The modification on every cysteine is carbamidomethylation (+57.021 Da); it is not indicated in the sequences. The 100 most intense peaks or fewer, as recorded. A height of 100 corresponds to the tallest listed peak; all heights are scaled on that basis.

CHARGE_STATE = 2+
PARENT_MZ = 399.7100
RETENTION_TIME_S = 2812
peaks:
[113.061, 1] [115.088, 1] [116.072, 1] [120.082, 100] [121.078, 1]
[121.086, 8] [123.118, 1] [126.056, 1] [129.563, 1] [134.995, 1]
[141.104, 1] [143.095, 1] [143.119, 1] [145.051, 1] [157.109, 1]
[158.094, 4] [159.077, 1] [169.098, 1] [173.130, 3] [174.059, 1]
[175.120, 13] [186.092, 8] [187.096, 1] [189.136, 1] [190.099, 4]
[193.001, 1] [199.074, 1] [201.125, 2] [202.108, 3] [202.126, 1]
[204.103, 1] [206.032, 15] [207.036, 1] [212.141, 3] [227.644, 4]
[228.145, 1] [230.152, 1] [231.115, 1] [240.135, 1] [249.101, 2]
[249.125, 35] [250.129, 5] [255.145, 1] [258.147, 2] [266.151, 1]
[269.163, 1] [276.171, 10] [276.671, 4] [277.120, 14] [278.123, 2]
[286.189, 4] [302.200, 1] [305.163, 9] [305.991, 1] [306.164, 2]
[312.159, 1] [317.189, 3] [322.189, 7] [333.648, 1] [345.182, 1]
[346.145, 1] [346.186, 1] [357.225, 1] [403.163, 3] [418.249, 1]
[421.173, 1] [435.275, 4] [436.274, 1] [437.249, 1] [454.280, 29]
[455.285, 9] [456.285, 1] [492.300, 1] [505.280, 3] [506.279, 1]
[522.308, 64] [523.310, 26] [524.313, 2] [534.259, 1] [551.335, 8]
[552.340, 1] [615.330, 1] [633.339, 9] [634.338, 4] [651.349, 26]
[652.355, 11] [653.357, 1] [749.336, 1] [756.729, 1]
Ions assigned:
y1	175.120
y2	322.189
y3	435.275
y4	522.308
y5	651.349
b2	277.120
y1-H2O	157.109
y1-NH3	158.094
y2-NH3	305.163
y3-NH3	418.249
y4-NH3	505.280
y5-H2O	633.339
b3-H2O	346.145
a2	249.125
internal-SL-CO	173.130
internal-SL	201.125
imm. F	120.082
imm. F M+1	121.086
internal-SL M+1	202.126
a2 M+1	250.129
b2 M+1	278.123
y2-NH3 M+1	306.164
y3 M+1	436.274
y4-NH3 M+1	506.279
y4 M+1	523.310
y4 M+2	524.313
y5-H2O M+1	634.338
y5 M+1	652.355
y5 M+2	653.357
Proposed peptide: FESLFR, good
Calculated mass: 797.4072 Da; Precursor mass error: -2.2 ppm; Bonds covered: 5 of 5; Source protein: Calcipressin-1 (RCAN1, P53805); Protein's organism: Homo sapiens; Residues whose order the peaks leave open: none

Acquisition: The sample comes from Homo sapiens. The proteins had been digested by trypsin. For these spectra the fragmentation method was HCD.